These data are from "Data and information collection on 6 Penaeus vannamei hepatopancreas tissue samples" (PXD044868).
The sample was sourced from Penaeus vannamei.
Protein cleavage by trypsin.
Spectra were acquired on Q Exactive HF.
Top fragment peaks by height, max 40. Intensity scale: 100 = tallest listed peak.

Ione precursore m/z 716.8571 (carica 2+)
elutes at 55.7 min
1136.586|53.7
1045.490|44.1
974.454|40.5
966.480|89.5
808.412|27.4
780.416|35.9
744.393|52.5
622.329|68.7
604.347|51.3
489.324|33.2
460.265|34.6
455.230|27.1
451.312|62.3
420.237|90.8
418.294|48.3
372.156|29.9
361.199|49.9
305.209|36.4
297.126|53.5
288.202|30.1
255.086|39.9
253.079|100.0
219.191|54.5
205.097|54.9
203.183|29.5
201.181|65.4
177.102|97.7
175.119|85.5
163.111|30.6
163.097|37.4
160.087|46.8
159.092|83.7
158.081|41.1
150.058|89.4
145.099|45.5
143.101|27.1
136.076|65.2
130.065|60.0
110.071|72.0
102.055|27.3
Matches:
1) (itraq8)-DTTWTGLGFM, probability 99%
PTMs: an iTRAQ 8-plex tag on the N-terminus
Chemical formula: C58[13C]7H97N14[15N]O19S
Error: -1.0 ppm
Explained intensity: 28%
Cleavages seen: 6 of 9
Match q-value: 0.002
Protein: Laminin subunit beta-1 (C7M84_007646, A0A423TBN1)
Location: 526-535
Measured neutral mass: 1431.700 Da
Assignments: 150.058 y1, 297.126 y2, 420.237 b1, 622.329 b3, 808.412 b4, 966.480 b6, 1136.586 b8, 780.416 a4, 159.092 immonium W